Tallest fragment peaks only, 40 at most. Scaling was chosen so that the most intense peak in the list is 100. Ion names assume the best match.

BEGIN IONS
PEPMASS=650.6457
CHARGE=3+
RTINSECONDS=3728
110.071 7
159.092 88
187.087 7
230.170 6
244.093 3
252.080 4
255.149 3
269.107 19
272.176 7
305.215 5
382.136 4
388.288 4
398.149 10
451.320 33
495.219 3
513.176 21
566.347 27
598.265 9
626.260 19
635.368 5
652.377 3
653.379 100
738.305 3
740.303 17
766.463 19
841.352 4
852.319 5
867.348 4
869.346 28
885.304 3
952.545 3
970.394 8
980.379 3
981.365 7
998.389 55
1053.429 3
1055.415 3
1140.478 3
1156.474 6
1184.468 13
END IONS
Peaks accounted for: 451.320: y1 | 566.347: y2 | 653.379: y3 | 766.463: y4 | 952.545: y5 | 269.107: b2 | 398.149: b3 | 513.176: b4 | 626.260: b5 | 740.303: b6 | 869.346: b7 | 998.389: b8 | 1184.468: b9 | 635.368: y3-H2O | 852.319: b7-NH3 | 980.379: b8-H2O | 981.365: b8-NH3 | 598.265: a5 | 841.352: a7 | 970.394: a8 | 1156.474: a9 | 244.093: int. NE | 382.136: int. HED | 495.219: int. HEDI | 110.071: imm H | 159.092: imm W | 305.215: tag ion
Best hit: MHEDINEEWISDK[TMTpro]
Probability: 99%
Modified residues: a TMTpro tag on K13 | Formula: C78[13C]7H129N19[15N]2O29S | Calculated mass: 1948.9161 Da | Error: -0.4 ppm | Cleavages seen: 11 of 12 | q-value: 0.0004 | Taxon: Rattus norvegicus | Measured neutral mass: 1948.915 Da | Order not fixed by the main ion series: M1-H2

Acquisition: The material is from Rattus norvegicus. Sample details: material: hippocampus; time: young adult (8 weeks old at start); tmt mix: ethanol gavage and water gavage rats; fraction: 3. The proteins were cleaved with trypsin. Run on Q Exactive HF.